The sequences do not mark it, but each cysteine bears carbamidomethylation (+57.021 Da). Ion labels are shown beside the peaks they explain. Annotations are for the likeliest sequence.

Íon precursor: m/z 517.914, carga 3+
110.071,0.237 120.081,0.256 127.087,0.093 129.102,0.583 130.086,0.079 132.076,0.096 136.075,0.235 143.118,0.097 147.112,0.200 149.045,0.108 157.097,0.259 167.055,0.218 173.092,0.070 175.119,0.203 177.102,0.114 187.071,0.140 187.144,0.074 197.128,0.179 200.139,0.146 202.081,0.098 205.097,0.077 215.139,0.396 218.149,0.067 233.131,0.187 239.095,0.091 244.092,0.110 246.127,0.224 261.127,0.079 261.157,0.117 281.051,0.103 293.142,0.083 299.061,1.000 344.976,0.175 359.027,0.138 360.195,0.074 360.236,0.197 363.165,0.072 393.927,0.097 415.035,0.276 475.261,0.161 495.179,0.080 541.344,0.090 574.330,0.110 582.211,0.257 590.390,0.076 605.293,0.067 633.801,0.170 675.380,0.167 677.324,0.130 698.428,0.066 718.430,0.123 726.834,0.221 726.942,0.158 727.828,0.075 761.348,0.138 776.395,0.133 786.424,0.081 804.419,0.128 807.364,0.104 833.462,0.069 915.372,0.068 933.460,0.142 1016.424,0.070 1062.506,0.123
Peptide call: not identified

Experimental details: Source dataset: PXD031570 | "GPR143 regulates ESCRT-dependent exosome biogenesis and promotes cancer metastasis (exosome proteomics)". Sample organism: Homo sapiens. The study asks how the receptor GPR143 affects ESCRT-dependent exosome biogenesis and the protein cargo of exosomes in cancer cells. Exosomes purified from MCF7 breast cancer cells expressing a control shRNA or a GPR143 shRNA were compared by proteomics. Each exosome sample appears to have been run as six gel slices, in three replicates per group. Sample details: strain: MCF7; material: exosomes. Instrument | Q Exactive.